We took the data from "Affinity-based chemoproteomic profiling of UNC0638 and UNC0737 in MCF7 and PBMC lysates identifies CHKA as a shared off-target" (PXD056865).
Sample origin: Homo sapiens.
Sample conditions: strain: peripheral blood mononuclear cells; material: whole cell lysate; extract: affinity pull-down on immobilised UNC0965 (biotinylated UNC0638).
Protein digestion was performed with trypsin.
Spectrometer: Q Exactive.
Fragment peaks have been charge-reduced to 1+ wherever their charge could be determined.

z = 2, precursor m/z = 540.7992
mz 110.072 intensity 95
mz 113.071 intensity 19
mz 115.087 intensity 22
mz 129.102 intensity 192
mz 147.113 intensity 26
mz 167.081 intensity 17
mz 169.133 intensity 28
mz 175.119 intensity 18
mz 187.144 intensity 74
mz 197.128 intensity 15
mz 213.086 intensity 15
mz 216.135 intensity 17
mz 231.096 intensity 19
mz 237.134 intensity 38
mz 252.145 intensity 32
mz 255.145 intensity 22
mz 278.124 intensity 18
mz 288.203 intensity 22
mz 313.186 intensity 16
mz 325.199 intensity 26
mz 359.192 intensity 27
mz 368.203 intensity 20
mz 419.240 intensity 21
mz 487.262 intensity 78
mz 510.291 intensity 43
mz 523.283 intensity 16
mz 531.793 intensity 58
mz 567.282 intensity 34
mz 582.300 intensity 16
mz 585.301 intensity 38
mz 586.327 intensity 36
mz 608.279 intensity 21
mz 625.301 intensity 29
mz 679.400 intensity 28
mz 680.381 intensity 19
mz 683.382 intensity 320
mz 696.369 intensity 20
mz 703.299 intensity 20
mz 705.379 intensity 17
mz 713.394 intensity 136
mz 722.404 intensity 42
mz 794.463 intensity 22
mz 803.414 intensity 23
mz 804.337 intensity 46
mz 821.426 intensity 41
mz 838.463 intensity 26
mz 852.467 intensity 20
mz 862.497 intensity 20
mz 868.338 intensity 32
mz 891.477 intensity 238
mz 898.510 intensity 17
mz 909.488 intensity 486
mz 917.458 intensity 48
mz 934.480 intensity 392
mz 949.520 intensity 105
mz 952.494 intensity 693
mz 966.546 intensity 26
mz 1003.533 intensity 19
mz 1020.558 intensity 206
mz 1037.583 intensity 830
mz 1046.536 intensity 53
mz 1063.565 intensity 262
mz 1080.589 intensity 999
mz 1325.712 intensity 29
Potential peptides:
* [+43.0058]-APRPTRPDK [35%]
* none of these [65%]
Precursor neutral mass: 1079.584 Da
Peak assignments:
129.102  y1-H2O
147.113  y1
359.192  y3
368.203  b3
531.793  precursor-H2O++
696.369  y6-NH3
705.379  b6-NH3
713.394  y6
722.404  b6
852.467  y7-NH3
917.458  b8-NH3
934.480  b8
949.520  y8-NH3
966.546  y8
1080.589  precursor